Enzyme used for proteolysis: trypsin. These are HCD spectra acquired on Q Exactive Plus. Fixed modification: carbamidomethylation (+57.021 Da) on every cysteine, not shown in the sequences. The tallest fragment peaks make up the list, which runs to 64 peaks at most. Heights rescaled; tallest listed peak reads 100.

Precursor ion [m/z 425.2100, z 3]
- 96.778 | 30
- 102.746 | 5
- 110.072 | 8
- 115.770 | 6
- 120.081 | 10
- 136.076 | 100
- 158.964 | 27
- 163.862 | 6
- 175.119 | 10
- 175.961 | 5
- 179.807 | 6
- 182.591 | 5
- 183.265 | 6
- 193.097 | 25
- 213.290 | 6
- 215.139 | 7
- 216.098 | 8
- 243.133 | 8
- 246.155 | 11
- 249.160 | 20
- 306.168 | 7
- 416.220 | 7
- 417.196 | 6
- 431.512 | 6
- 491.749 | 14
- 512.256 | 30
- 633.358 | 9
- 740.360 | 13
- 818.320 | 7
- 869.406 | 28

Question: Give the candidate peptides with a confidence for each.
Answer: AGYIEEVHEAR, 99%

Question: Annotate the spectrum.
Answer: imm(Y) 136.076 | y4 512.256 | y7 869.406 | y8^2 491.749 | y6 740.360 | y2 246.155 | y1 175.119 | imm(H) 110.072 | internal IE 243.133 | internal IE-CO 215.139 | y5^2 306.168